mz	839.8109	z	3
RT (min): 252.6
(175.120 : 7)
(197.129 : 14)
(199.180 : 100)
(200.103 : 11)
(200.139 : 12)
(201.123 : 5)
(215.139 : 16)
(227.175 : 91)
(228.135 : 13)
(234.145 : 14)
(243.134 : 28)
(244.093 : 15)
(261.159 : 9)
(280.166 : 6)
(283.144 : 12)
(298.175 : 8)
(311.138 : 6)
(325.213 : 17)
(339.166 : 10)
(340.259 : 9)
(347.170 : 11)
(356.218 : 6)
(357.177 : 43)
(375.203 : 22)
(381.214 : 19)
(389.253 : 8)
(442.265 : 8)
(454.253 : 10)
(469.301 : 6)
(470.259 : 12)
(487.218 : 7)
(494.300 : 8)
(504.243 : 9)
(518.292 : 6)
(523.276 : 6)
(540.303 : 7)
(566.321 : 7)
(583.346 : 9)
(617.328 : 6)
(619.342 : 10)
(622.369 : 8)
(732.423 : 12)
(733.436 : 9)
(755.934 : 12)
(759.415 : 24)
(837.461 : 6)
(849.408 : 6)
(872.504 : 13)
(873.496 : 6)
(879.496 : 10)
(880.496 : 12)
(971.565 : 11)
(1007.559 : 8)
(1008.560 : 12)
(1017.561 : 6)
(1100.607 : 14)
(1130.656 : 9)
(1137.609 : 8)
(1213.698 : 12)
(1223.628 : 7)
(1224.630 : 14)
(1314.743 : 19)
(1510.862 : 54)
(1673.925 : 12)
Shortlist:
#1 IIIENLFYPVTLEVLHQIFSK with an M+1 precursor [strong, 90%]
Mods: none | Molecular formula: C122H190N26O31 | Intensity explained: 75% | Species: Homo sapiens
What each peak is: 197.13 [int(PV)]; 199.18 [a2]; 200.14 [int(NL-CO)]; 201.12 [int(VT)]; 215.14 [int(TL)]; 227.18 [b2]; 228.14 [int(NL)]; 234.15 [y2]; 243.13 [int(IE)]; 244.09 [int(EN)]; 261.16 [int(LF)]; 280.17 [int(PVT-H2O)]; 283.14 [int(FY-CO)]; 298.18 [int(PVT)]; 311.14 [int(FY)]; 339.17 [int(IEN-H2O)]; 340.26 [b3]; 356.22 [int(IIE)]; 357.18 [int(IEN)]; 375.20 [int(NLF)]; 381.21 [y3]; 469.30 [b4]; 470.26 [int(IIEN)]; 494.30 [y4]; 504.24 [int(ENLF)]; 540.30 [int(PVTLE)]; 566.32 [b5-NH3]; 583.35 [b5]; 755.93 [y13^2]; 759.42 [y6]; 837.46 [y14^2]; 872.50 [y7]; 971.57 [y8]; 1100.61 [y9]; 1213.70 [y10]; 1314.74 [y11]; 1510.86 [y13]; 1673.93 [y14]

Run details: Source species: Homo sapiens. Recorded for this sample: material: cell line; strain: OVKATE. Proteins were proteolysed with trypsin. Tandem mass spectra were obtained by HCD.